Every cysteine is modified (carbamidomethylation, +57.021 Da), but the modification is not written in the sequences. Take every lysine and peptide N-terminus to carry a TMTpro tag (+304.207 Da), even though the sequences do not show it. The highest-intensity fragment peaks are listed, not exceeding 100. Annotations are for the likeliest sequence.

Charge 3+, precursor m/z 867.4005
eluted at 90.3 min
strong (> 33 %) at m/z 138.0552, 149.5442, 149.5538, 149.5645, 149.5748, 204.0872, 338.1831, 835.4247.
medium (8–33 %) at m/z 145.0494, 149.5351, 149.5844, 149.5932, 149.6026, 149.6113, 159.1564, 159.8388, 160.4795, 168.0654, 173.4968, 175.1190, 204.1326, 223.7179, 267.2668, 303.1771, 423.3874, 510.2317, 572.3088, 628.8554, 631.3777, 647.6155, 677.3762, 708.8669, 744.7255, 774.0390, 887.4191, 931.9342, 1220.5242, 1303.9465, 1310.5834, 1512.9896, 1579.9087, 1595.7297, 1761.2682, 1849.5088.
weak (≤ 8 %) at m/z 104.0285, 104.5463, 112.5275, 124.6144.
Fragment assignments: y2 338.1831; b7^2+ 572.3088; y1 175.1190; b13^2+ 931.9342; y4 510.2317; b9^2+ 708.8669; b8^2+ 628.8554
Candidates:
#1 RNVPQEDICEDSDIDGDYR: 0.90
PTMs: only the fixed ones | Molecular formula: C100[13C]7H167N29[15N]2O42S | Monoisotopic mass: 2599.1781 Da | Precursor mass error: +0.6 ppm | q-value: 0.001 | From protein: Importin subunit alpha-3 (Kpna4, O35343) | Measured neutral mass: 2599.180 Da

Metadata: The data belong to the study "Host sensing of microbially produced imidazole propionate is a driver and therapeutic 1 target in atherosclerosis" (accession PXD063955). The sample was prepared from Mus musculus. Proteins were digested with trypsin. Instrument = Orbitrap Fusion; fragmentation = HCD.